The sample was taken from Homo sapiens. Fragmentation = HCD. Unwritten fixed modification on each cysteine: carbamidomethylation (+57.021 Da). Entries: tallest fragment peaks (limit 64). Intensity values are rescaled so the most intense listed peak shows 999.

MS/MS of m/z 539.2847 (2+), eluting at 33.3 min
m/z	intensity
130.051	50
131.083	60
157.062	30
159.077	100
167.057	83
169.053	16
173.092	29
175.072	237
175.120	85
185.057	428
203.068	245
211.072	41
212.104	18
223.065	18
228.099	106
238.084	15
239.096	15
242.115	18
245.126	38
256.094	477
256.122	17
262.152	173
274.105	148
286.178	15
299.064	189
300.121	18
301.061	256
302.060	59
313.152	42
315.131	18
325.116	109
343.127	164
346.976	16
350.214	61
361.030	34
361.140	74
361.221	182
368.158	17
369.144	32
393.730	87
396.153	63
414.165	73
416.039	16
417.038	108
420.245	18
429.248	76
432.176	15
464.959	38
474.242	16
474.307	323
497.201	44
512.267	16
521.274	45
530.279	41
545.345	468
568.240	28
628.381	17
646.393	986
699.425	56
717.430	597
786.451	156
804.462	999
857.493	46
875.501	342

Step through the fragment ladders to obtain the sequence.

The precursor is at m/z 539.2847, its charge is 2+, and its neutral mass is 1076.555 Da.

y ladder, read from the C-terminal end, beginning with water plus a proton (19.018):
y1 175.120: +156.102 = R
y2 262.152: +87.032 = S
y3 361.221: +99.069 = V
y4 474.307: +113.086 = L/I
y5 545.345: +71.038 = A
y6 646.393: +101.048 = T
y7 717.430: +71.037 = A
y8 804.462: +87.032 = S
y9 875.501: +71.039 = A
The last y ion falls 202.06 short of MH+, which corresponds to maybe A + M, or D + S; order not shown

In the b series, reading runs from the N-terminus and begins at a proton (1.007):
b2 203.068: +202.061 = maybe A + M, or D + S; order not shown
b3 274.105: +71.037 = A
b4 361.140: +87.035 = S
b5 432.176: +71.036 = A

That gives [202.061]ASATALVSR; these steps do not settle the rest. L = Leu or Ile.

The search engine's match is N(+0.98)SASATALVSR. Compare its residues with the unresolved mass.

N(+0.98)S weighs 202.059, for the gap of 202.061.
Total: 1076.546 Da calculated, 1076.555 Da from the precursor.

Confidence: 0.99
Fragment annotation:
mz,ion
131.083,int(SA-CO)
159.077,int(SA)
173.092,int(AT)
175.072,a2
175.120,y1
185.057,b2-H2O
203.068,b2
245.126,y2-NH3
256.094,b3-H2O
262.152,y2
274.105,b3
286.178,int(TAL)
343.127,b4-H2O
350.214,y7-H2O²⁺
361.140,b4
361.221,y3
393.730,y8-H2O²⁺
414.165,b5-H2O
429.248,y9-H2O²⁺
432.176,b5
474.307,y4
530.279,precursor-H2O²⁺
545.345,y5
628.381,y6-H2O
646.393,y6
699.425,y7-H2O
717.430,y7
786.451,y8-H2O
804.462,y8
857.493,y9-H2O
875.501,y9